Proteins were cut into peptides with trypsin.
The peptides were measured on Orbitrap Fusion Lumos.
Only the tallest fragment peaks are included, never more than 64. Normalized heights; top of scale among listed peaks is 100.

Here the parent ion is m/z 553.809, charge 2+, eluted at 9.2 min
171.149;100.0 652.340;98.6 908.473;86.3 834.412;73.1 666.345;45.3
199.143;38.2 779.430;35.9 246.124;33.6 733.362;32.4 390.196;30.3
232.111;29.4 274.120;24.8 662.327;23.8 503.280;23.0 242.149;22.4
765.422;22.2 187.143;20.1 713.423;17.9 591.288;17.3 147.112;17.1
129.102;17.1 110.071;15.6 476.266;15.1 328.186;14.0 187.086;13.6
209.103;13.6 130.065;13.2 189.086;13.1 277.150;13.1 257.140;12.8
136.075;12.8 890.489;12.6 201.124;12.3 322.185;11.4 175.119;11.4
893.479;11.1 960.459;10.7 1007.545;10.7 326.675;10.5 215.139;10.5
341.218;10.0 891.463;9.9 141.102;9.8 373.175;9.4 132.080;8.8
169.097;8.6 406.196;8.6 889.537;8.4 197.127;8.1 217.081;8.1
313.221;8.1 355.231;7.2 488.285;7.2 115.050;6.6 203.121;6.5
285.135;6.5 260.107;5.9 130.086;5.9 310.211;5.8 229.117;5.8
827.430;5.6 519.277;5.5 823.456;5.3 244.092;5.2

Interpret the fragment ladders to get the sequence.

The precursor ion (m/z 553.809, charge 2+) has a neutral mass of 1105.603 Da.

y-ion series, C-terminus onward, starting at 19.018 (water plus a proton):
y1 147.112: +128.094 = K
y3 390.196: +243.084 = a gap that could be D + Q, or E + N, or G + W
y4 503.280: +113.084 = L/I
y5 666.345: +163.065 = Y
y6 779.430: +113.085 = L/I
y7 908.473: +129.043 = E
y8 1007.545: +99.072 = V
Remaining mass between the last y ion and MH+: 99.07 = V

The b ions, taken from the N-terminus, build up from a proton (1.007):
b2 199.143: +198.136 = perhaps V + V
b3 328.186: +129.043 = E

That gives VVELYL{243.084}K; these steps do not settle the rest. Mass does not tell L from I, so L stands for either.

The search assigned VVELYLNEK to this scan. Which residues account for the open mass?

NE accounts for the 243.084 gap (calc. 243.086).
Total: 1105.602 Da calculated, 1105.603 Da from the precursor.

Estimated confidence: firm
Annotation: y1+ (147.112), y3+ (390.196), y4+ (503.280), y5+ (666.345), y6+ (779.430), y7+ (908.473), y8+ (1007.545), b2+ (199.143), b3+ (328.186), y1-H2O+ (129.102), y1-NH3+ (130.086), y3-NH3+ (373.175), a2+ (171.149), internal-ELY (406.196), internal-ELYL (519.277), imm. Y (136.075)